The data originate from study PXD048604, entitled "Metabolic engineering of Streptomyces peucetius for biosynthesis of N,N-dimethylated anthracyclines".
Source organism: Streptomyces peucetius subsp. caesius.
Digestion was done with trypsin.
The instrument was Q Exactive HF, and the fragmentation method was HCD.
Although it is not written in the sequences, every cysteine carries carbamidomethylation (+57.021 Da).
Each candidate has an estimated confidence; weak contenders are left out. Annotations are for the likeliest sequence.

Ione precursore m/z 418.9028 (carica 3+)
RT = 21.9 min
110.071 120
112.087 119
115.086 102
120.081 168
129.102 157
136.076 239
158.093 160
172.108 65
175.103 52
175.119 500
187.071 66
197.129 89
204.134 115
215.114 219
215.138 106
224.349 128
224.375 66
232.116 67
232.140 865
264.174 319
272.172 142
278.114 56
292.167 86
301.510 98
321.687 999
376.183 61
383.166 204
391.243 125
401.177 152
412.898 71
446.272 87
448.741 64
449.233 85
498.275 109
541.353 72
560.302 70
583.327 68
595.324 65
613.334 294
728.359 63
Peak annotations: 175.119 -> y1; 272.172 -> y2; 264.174 -> y4^2; 321.687 -> y5^2; 613.334 -> b5; 728.359 -> b6; 158.093 -> y1-NH3; 448.741 -> y7-NH3^2; 498.275 -> y8-NH3^2; 595.324 -> b5-H2O; 215.138 -> a2; 412.898 -> precursor-H2O^3; 197.129 -> int VP; 112.087 -> Imm-R-NH3
What it could be:
- ELVRDDRVPR [strong, 90%]
Mods: none
Calculated monoisotopic mass: 1253.6840 Da
Error: +2.0 ppm
Intensity explained: 46%
Bond coverage: 4 of 9
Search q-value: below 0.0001
Taxon: Streptomyces peucetius
Neutral mass: 1253.687 Da